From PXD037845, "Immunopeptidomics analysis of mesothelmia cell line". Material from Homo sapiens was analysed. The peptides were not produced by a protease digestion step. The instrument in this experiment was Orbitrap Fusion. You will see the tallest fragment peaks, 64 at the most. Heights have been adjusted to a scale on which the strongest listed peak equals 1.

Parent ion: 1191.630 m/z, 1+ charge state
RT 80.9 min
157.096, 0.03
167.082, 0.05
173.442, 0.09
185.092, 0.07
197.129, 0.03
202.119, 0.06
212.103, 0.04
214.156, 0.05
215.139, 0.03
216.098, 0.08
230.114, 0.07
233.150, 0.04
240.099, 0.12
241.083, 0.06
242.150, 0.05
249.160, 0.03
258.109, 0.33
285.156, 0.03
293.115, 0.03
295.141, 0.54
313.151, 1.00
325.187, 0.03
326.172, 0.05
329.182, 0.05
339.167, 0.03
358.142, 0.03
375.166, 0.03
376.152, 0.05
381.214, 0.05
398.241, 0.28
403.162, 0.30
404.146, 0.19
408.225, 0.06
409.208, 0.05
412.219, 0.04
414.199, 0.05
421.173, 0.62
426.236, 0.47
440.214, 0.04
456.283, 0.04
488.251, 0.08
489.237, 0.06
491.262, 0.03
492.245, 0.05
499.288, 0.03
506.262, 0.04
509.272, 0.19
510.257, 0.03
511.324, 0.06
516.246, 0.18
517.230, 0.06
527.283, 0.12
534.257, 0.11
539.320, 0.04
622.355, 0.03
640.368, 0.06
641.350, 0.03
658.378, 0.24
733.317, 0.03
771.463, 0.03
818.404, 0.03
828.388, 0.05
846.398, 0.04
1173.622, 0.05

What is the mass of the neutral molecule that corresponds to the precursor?
Mass (neutral) 1190.623 Da, computed as (m/z − 1.00728) × 1.

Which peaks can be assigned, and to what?
y2 (233.150) | y6 (658.378) | y7 (771.463) | b2 (258.109) | b3 (421.173) | b4 (534.257) | b7 (846.398) | y2-18 (215.139) | y4-18 (456.283) | y6-18 (640.368) | y6-17 (641.350) | b7-18 (828.388) | a2 (230.114) | a4 (506.262) | a7 (818.404) | precursor-18 (1173.622) | internal PSQ-18 (295.141) | internal PSQ (313.151) | internal SQI (329.182) | internal LPSQ (426.236) | internal PSQIT (527.283)

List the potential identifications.
  QEYLPSQITI 98%

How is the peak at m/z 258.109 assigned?
Identity of m/z 258.109: b2 - the first 2 residues (QE), charge 1+.

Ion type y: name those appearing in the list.
y2, y6 and y7.